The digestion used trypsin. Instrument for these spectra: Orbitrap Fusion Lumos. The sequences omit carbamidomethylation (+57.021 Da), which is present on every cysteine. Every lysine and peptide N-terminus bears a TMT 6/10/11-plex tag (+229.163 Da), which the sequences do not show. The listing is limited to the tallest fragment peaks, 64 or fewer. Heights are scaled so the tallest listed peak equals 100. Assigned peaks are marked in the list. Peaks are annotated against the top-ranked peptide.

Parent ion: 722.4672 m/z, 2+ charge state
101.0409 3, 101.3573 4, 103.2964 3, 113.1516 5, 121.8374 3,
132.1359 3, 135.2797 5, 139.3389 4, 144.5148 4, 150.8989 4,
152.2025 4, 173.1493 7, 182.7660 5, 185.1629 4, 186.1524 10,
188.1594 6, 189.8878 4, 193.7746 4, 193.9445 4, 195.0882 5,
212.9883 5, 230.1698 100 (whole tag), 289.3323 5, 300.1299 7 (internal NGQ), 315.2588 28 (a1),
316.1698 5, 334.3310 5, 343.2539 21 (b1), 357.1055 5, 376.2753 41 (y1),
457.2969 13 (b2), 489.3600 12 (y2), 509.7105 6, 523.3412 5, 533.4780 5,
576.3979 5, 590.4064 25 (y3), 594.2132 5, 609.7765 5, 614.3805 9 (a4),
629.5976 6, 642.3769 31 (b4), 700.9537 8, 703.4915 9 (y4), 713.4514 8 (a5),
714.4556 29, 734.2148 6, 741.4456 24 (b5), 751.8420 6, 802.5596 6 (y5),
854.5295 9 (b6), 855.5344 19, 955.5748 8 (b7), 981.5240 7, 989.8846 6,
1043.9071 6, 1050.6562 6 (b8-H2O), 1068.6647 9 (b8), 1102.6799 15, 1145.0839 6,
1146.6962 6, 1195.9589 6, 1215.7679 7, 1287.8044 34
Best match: INGQVITIK
Chance of being right: 99%
Modified residues: only the fixed ones | Intensity explained: 54% | Bond coverage: 7 of 8 | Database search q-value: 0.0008 | Stretches of unproven order: G3-Q4